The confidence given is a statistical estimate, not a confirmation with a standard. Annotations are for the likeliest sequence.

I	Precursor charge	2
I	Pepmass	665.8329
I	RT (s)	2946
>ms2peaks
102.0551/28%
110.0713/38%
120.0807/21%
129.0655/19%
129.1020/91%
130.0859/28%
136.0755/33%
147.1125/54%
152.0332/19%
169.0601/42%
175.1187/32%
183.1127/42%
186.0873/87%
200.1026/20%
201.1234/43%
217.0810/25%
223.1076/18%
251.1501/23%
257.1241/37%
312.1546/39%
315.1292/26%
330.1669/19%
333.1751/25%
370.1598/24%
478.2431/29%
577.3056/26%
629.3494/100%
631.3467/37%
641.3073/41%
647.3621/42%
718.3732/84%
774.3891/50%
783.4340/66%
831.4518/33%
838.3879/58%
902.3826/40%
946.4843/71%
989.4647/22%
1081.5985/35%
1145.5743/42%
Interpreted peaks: 147.11: y(1), 333.18: y(3), 631.35: y(7), 718.37: y(8), 831.45: y(9), 946.48: y(10), 1145.57: y(12), 186.09: b(2), 257.12: b(3), 129.10: y(1)-H2O, 130.09: y(1)-NH3, 169.06: b(2)-NH3, 315.13: internal-AQD
Peptide: GQAQDISGGALADK (prob. 99%)
PTMs: none
Formula: C54H91N17O22
Calculated monoisotopic mass: 1329.6525 Da
Share of listed intensity explained: 41%
From protein: SEC31 (MEDL_46366, A0A8S3TJB1)
Neutral mass: 1329.651 Da
Another precursor seems to contribute: ISEVNM[+15.9949]YGM[+15.9949]VR (2+), giving 175.12: y(1), 201.12: b(2), 330.17: b(3), 478.24: y(4), 641.31: y(5), 902.38: y(7)

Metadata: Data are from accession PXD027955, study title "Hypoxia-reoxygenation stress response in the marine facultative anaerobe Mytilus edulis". Sample organism: Mytilus edulis. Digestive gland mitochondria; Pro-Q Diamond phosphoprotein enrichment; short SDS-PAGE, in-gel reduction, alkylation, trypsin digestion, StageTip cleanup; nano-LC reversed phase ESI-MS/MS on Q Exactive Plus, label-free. Recorded for this sample: material: digestive gland mitochondria; extract: phosphoprotein enrichment; treatment: hypoxia-reoxygenation (10 min anoxia, 15 min reoxygenation). Digestion: trypsin.